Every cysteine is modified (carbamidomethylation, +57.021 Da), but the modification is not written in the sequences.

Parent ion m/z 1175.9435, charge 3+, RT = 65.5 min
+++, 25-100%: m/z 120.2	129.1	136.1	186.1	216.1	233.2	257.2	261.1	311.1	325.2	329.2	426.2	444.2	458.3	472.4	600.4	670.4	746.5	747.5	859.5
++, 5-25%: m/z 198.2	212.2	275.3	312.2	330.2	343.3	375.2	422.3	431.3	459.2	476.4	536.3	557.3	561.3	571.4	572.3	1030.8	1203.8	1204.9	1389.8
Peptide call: FLNTLYTM(+15.99)GPSPEPNMTILWSEKLPLNFKK [weak, 45%]; alternatively FLNTLYTMGPSPEPNM(+15.99)TILWSEKLPLNFKK [weak, 40%]
These differ only in where the modification sits.
Observed mass: 3524.809 Da
Fragment annotation for the leading candidate: 120.2: imm. F, 129.1: y1-H2O, 136.1: imm. Y, 233.2: a2, 257.2: y2-H2O, 261.1: b2, 275.3: y2, 325.2: y5^2+, 375.2: b3, 422.3: y3, 458.3: b4-H2O, 476.4: b4, 536.3: y4, 561.3: a5, 571.4: b5-H2O, 746.5: y6, 747.5: y6 M+1, 859.5: y7, 1203.8: y10, 1389.8: y11

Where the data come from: Sample origin: Escherichia coli. Conditions of this sample: material: cell pellet; medium: Mueller-Hinton II broth; time: overnight culture. Peptides were generated by digestion with trypsin. Spectra were acquired by HCD fragmentation; the instrument was Orbitrap Fusion Lumos. Fragment tolerance: 0.5 m/z.